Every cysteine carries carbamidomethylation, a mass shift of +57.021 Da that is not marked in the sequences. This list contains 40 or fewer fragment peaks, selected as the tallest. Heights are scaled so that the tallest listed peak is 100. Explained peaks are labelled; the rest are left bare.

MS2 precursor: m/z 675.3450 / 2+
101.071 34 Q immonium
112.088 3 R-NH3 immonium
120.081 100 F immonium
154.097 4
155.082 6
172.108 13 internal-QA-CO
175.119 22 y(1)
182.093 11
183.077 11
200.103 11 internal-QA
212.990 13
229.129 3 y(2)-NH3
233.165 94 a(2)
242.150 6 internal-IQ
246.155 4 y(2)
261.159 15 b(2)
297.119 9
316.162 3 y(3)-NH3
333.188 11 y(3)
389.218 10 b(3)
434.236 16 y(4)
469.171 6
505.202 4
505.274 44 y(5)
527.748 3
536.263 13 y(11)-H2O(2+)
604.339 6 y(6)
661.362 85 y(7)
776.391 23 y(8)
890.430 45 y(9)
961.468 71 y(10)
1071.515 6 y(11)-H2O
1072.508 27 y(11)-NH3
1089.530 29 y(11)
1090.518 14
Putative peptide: FIQANDGVATSAR, 99%
Mass error: +1.4 ppm | Intensity explained: 90% | Backbone bonds with an ion: 11 of 12 | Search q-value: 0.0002 | Neutral mass: 1348.675 Da | Order not shown by the fragments: F1-I2

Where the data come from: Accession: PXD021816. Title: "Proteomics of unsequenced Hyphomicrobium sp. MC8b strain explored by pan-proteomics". The specimen is from Hyphomicrobium sp. MC8b. Conditions of this sample: strain: MC8b; material: cells; medium: mineral minimal medium; time: exponential phase; genome: PRJEB40967. Protein digestion was performed with trypsin. Instrument: Q Exactive HF.